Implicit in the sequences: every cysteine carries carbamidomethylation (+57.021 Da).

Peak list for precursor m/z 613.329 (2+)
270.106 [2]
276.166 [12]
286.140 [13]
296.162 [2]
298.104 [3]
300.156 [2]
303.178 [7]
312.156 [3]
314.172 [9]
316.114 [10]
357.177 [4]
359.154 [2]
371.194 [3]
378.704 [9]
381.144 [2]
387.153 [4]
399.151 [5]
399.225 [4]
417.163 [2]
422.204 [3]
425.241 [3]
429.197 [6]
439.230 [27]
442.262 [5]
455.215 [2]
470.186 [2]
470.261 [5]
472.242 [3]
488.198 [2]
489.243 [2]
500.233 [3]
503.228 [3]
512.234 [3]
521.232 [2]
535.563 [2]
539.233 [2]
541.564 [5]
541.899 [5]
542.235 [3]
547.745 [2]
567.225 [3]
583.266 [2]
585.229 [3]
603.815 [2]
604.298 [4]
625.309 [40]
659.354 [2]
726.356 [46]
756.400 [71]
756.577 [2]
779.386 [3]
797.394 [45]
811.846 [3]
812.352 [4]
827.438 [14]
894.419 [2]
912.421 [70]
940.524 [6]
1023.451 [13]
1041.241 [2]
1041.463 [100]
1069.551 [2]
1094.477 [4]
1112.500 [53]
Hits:
1) GVELAPAVADGAR (very strong)
Monoisotopic mass: 1224.6463 Da
Matched intensity: 19%
Bond coverage: 6 of 12
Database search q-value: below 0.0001
Source protein: Aspartate carbamoyltransferase catalytic subunit (pyrB, Q1D6L9)
Precursor neutral mass: 1224.643 Da
Order not shown by the fragments: G1-E3, A7-V8, A9-D10, G11-R13
Fragment matches:
- b3, 286.140
- y3, 303.178
- y8++, 378.704
- b4, 399.225
- b5, 470.261
- y5, 489.243
- y7, 659.354
- y8, 756.400
- y9, 827.438
- y10, 940.524
Another precursor seems to contribute: LAEDATWYTR, 2+, precursor 613.30. Ions: y2 276.166, b3 314.172, b4 429.197, y3 439.230, b5 500.233, y4 625.309, y5 726.356, y6 797.394, y7 912.421, y8 1041.463, y9 1112.500

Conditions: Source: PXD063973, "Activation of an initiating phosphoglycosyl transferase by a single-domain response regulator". Taxon: Myxococcus xanthus DK 1622. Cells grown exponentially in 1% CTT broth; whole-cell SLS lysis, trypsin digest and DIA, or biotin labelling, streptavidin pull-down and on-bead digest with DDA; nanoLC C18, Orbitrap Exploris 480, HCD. Sample details: strain: DK1622 background; material: cells. Digestion of the proteins employed trypsin. Instrument = Orbitrap Exploris 480; fragmentation = HCD.